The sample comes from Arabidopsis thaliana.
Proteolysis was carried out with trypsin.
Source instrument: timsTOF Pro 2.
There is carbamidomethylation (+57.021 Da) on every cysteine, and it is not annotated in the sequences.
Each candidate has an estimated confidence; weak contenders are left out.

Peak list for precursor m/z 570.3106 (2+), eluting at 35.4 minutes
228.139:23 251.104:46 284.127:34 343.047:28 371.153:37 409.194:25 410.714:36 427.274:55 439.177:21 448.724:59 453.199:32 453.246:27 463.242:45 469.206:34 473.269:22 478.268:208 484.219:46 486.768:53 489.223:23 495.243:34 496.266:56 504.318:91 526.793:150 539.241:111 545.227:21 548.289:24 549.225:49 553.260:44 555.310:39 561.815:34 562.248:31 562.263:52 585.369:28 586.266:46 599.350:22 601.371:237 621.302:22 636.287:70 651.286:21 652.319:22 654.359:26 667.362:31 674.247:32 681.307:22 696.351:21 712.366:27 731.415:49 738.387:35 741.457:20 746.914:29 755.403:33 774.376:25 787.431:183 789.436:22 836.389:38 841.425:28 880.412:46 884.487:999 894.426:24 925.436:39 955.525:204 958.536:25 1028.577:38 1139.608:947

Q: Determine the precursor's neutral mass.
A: 1138.607 Da [(m/z − 1.00728) × 2].

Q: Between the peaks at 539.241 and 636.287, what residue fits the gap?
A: They sit 97.046 apart, and that matches proline (P) (residue mass 97.053).

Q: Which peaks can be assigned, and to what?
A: 884.487: y(8), 1139.608: precursor, 601.371: y(5), 478.268: y(9)++, 955.525: y(9), 787.431: y(7), 526.793: y(10)++, 539.241: b(6), 504.318: y(4), 636.287: b(7), 880.412: b(9)

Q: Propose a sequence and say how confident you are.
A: SPAPGEPPFIK - 0.99

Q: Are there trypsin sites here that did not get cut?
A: None were missed.

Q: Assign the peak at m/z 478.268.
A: The annotation at m/z 478.268 is y(9)++, which stands for the last 9 residues (APGEPPFIK), charge 2+.

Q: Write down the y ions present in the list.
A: y4, y5, y7, y8, y9 and y10.